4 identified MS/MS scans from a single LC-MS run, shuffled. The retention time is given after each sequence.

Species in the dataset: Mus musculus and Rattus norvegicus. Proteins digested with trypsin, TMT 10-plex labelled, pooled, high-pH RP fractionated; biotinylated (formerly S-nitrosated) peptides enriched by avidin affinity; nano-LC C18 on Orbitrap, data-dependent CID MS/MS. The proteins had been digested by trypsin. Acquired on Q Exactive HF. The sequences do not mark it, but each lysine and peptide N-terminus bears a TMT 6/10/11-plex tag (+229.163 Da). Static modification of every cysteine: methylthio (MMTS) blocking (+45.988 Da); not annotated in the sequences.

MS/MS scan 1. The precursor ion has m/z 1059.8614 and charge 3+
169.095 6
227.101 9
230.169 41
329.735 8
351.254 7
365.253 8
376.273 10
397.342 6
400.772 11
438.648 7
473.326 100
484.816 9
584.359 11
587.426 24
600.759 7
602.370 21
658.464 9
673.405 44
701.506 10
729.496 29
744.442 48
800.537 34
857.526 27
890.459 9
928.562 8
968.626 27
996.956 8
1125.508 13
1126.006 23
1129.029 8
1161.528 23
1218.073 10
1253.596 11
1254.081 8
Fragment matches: 376.273 (y1 +K), 473.326 (y2 +P), 602.370 (y3 +E), 673.405 (y4 +A), 744.442 (y5 +A), 857.526 (y6 +L), 928.562 (y7 +A), 587.426 (b1 +K), 658.464 (b2 +A), 329.735 (b2²⁺), 729.496 (b3 +A), 365.253 (b3²⁺), 800.537 (b4 +A), 400.772 (b4²⁺), 968.626 (b6 +PA), 484.816 (b6²⁺), 996.956 (b14²⁺), 1125.508 (b16²⁺ +EQ), 584.359 (y3-H2O), 701.506 (a3), 169.095 (int. AP), 227.101 (int. PE), 230.169 (tag ion), 1126.006 (b16²⁺+i)
Top candidate: KAAAPAPEEEM[Oxidation]DECEQALAAEPK - 99%
RT (min): 152.3

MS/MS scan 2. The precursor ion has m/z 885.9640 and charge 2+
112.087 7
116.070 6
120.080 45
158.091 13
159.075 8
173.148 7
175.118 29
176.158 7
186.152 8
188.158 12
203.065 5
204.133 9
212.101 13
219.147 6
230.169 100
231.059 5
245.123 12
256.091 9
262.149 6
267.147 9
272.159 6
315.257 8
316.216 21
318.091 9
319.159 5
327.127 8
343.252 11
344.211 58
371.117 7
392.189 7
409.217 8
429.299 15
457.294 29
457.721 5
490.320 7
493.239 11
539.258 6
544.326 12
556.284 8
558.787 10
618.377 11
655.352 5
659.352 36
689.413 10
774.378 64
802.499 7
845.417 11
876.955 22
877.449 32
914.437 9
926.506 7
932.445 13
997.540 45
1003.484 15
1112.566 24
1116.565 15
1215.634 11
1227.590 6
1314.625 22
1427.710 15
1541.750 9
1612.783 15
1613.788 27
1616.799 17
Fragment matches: 175.118 (y1 +R), 262.149 (y2 +S), 409.217 (y3 +F), 556.284 (y4 +F), 655.352 (y5 +V), 926.506 (y8 +SAL), 997.540 (y9 +A), 1112.566 (y10 +D), 1227.590 (y11 +D), 1314.625 (y12 +S), 1427.710 (y13 +L), 344.211 (b1 +N), 457.294 (b2 +L), 544.326 (b3 +S), 659.352 (b4 +D), 774.378 (b5 +D), 845.417 (b6 +A), 932.445 (b7 +S), 1003.484 (b8 +A), 1116.565 (b9 +L), 1215.634 (b10 +V), 158.091 (y1-NH3), 245.123 (y2-NH3), 392.189 (y3-NH3), 539.258 (y4-NH3), 914.437 (b7-H2O), 316.216 (a1), 429.299 (a2), 876.955 (precursor-H2O²⁺), 877.449 (precursor-NH3²⁺), 159.075 (int. AS), 203.065 (int. SD), 231.059 (int. DD), 272.159 (int. SAL), 318.091 (int. SDD), 112.087 (imm R-NH3), 120.080 (imm F), 230.169 (tag ion)
Top candidate: NLSDDASALVFFSR - 99%
RT (min): 169.4

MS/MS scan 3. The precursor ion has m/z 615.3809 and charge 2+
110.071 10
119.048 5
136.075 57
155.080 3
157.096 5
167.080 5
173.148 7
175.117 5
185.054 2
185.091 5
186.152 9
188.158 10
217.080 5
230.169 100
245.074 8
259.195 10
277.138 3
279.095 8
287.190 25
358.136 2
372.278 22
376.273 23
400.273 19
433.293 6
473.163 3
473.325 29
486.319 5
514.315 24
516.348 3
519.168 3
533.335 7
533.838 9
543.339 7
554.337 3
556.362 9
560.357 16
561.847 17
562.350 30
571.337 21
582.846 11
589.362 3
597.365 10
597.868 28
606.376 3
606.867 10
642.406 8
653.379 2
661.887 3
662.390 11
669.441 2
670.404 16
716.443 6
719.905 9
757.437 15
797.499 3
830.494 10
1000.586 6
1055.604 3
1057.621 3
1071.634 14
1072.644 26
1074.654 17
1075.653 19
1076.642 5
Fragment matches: 376.273 (y1 +K), 473.325 (y2 +P), 560.357 (y3 +S), 716.443 (y5 +GV), 830.494 (y6 +N), 287.190 (b1 +G), 400.273 (b2 +I), 514.315 (b3 +N), 571.337 (b4 +G), 670.404 (b5 +V), 757.437 (b6 +S), 653.379 (b5-NH3), 259.195 (a1), 372.278 (a2), 486.319 (a3), 543.339 (a4), 642.406 (a5), 606.376 (precursor-H2O²⁺), 606.867 (precursor-NH3²⁺), 230.169 (tag ion)
Top candidate: GINGVSPK - 99%
RT (min): 91.9

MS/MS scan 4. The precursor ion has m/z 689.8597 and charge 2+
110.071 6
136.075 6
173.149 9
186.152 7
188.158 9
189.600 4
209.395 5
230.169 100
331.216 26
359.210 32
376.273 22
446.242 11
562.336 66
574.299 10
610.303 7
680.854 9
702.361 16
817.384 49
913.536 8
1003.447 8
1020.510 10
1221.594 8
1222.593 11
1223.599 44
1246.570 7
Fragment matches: 376.273 (y1 +K), 562.336 (y3 +GE), 1020.510 (y7), 359.210 (b1 +E), 446.242 (b2 +S), 574.299 (b3 +Q), 702.361 (b4 +Q), 817.384 (b5 +D), 1003.447 (b7 +GE), 331.216 (a1), 680.854 (precursor-H2O²⁺), 230.169 (tag ion)
Top candidate: ESQQDGEK - 99%
RT (min): 44.1